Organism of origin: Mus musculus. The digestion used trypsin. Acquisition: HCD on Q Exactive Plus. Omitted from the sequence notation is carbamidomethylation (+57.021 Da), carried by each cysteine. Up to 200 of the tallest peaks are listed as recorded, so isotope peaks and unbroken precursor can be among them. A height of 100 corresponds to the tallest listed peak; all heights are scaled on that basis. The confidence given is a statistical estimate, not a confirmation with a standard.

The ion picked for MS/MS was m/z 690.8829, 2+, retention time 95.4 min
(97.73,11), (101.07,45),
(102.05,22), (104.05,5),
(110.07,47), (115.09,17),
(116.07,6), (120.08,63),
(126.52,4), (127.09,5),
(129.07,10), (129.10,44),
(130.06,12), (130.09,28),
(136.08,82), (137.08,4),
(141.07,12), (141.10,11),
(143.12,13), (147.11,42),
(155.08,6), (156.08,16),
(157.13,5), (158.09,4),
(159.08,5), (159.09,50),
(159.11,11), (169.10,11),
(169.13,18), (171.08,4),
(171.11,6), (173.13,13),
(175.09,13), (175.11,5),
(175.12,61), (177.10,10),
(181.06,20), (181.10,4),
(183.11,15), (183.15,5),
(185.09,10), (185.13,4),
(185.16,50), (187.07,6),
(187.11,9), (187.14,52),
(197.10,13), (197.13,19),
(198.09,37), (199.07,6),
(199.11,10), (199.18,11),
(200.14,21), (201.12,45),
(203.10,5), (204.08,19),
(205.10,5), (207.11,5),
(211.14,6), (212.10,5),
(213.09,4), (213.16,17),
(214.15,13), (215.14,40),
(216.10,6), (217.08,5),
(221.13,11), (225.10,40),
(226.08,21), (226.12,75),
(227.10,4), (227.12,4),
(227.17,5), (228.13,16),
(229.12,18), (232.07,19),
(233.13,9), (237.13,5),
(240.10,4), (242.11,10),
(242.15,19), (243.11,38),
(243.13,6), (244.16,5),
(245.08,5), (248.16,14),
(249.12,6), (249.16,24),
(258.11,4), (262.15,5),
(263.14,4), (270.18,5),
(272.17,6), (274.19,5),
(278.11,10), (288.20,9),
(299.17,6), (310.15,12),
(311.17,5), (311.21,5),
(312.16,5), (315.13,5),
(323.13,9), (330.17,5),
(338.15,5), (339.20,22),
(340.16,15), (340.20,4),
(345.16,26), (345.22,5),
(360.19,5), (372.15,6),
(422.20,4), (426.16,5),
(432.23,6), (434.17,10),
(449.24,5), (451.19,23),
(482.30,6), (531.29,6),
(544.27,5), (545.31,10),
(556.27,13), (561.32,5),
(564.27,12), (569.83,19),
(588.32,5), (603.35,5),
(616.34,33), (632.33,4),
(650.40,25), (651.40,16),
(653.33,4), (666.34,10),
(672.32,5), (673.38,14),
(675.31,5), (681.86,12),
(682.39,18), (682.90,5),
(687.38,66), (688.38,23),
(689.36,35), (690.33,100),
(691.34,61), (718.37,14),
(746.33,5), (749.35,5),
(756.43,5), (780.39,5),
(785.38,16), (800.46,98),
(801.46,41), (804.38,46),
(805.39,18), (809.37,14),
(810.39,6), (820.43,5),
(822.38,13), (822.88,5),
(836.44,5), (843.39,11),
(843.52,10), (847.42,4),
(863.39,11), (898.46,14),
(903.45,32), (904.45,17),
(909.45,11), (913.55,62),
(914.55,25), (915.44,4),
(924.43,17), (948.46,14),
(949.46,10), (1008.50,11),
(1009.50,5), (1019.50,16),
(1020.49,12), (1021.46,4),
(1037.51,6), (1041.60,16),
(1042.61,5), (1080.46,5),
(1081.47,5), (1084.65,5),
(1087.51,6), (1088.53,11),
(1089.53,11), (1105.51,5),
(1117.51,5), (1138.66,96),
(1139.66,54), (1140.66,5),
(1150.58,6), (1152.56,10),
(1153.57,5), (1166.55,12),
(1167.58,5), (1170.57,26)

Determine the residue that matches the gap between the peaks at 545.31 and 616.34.
The match is alanine (A): gap 71.03, residue mass 71.04.

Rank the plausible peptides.
QNPQILAALQER [0.99]

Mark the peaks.
y7 800.46, y10 1138.66, y6 687.38, y8 913.55, y1 175.12, y10+i 1139.66, a1 101.07, y7+i 801.46, b2-H2O 225.10, b2 243.11, y5 616.34, y8+i 914.55, y6+i 688.38, b4-NH3 451.19, internal PQI 339.20, imm E 102.05, b2-NH3 226.08, y10²⁺ 569.83, y9 1041.60, b3 340.16, b5-NH3 564.27, y4 545.31, b3-NH3 323.13, y10-NH3²⁺ 561.32, y10+2i 1140.66, y1-NH3 158.09, internal PQI+i 340.20

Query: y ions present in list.
y1, y4, y5, y6, y7, y8, y9 and y10.

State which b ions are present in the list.
b2 and b3.